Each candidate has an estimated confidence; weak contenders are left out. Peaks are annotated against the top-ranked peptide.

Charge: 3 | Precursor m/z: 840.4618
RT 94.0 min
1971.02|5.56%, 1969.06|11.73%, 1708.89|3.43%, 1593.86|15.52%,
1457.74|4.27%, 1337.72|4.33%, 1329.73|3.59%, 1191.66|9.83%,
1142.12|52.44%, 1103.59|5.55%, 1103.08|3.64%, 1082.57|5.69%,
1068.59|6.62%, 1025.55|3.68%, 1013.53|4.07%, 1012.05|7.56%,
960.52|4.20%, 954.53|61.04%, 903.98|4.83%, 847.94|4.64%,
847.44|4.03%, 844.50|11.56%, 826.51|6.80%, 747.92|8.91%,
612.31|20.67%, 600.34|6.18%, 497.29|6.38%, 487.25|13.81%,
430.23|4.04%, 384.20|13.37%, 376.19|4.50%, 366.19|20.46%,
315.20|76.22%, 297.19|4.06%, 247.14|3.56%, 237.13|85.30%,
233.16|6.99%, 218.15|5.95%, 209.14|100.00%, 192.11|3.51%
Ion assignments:
a2: 209.14
y2: 218.15
b2: 237.13
internal VF: 247.14
y3-H2O: 297.19
y3: 315.20
b3-H2O: 366.19
internal FID: 376.19
b3: 384.20
y4: 430.23
y5: 487.25
b4: 497.29
y6: 600.34
b5: 612.31
y8: 826.51
b15++: 847.44
b15++ iso1: 847.94
b16++: 903.98
y18++: 954.53
b17++: 960.52
y19++: 1012.05
y20++: 1068.59
b20++: 1103.08
b20++ iso1: 1103.59
y21++: 1142.12
y22++: 1191.66
y13: 1337.72
Matches:
* HVFIDPAFVRPAEVDLLIGDPAK | confident, 99%
Modifications: none; Chemical formula: C118H183N29O32; Calculated monoisotopic mass: 2518.3584 Da; Precursor error: +2.1 ppm; Bond coverage: 13 of 22; Protein match: GDP-mannose 4,6-dehydratase (gmd, Q1D1J6); Neutral mass: 2518.364 Da

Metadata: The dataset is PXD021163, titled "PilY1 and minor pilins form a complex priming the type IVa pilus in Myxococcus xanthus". This sample is of Myxococcus xanthus DK 1622 origin. Sample details: strain: DK1622 derivative. Proteolytic enzyme: trypsin. Tandem mass spectra were obtained on Q Exactive.